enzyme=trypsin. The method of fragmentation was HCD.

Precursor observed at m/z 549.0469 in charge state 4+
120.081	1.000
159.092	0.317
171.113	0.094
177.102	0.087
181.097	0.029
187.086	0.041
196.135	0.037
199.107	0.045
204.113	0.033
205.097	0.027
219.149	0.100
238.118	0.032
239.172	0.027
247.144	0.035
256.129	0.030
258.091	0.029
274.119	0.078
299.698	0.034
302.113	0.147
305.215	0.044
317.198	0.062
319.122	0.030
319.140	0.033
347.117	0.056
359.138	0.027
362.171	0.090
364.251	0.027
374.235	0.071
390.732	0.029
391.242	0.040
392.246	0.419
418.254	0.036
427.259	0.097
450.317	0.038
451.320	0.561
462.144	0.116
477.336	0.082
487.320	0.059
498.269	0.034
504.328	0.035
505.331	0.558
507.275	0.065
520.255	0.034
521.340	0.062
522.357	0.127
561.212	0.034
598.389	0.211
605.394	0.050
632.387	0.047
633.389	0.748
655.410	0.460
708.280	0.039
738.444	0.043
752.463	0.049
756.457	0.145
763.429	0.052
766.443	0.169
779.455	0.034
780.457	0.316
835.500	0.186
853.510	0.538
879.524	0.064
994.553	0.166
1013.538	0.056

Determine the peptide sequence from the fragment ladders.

Precursor at m/z 549.0469 and 4+, hence neutral mass 2192.158 Da.

Take water plus a proton (19.018) as the start and read the y series from the C-terminus:
y1 451.320: +432.302 = K(+304.21)
y2 598.389: +147.069 = F
y3 655.410: +57.021 = G
y4 756.457: +101.047 = T
y5 853.510: +97.053 = P
y6 1013.538: +160.028 = C(+57.02)
Subtracting the last y ion from MH+: 1179.63 = residues left unassigned

From the N-terminus, the b series, with one proton (1.007) as its origin:
b1 392.246: +391.239 = S with the terminal +304.21
b2 505.331: +113.085 = L/I
b3 633.389: +128.058 = Q
b4 780.457: +147.068 = F
b5 879.524: +99.067 = V
b6 994.553: +115.029 = D

Between the cleavages of b 994.553 and y 1013.538, by the precursor mass: 186.08 = W

Peptide matched to the spectrum: (tmtpro)-SIQFVDWC(cam)PTGFK(tmtpro), computed mass 2192.159 Da. The mass differences alone cannot distinguish L from I.

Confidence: almost certain, 99%
Annotation: {"120.08": "imm(F)", "633.39": "b3", "451.32": "y1", "505.33": "b2", "853.51": "y5", "655.41": "y3", "392.25": "b1", "159.09": "imm(W)", "780.46": "b4", "598.39": "y2", "835.50": "y5-H2O", "994.55": "b6", "302.11": "internal-DW", "756.46": "y4", "462.14": "internal-DWC(cam)", "219.15": "internal-FV-CO", "427.26": "y5++", "171.11": "internal-PT-CO", "362.17": "internal-FVD", "177.10": "internal-GF-CO", "477.34": "a2", "274.12": "internal-DW-CO", "507.28": "y6++", "879.52": "b5", "487.32": "b2-H2O", "347.12": "internal-WC(cam)", "1013.54": "y6", "763.43": "b4-NH3", "605.39": "a3", "752.46": "a4", "199.11": "internal-PT", "305.22": "cleaved tag", "738.44": "y4-H2O", "418.25": "y5-H2O++", "247.14": "internal-FV", "299.70": "y2++", "498.27": "y6-H2O++", "561.21": "internal-VDWC(cam)", "238.12": "internal-PTG-H2O", "256.13": "internal-PTG", "319.12": "internal-WC(cam)-CO", "258.09": "internal-C(cam)P", "181.10": "internal-PT-H2O", "359.14": "internal-C(cam)PT", "205.10": "internal-GF", "364.25": "a1"}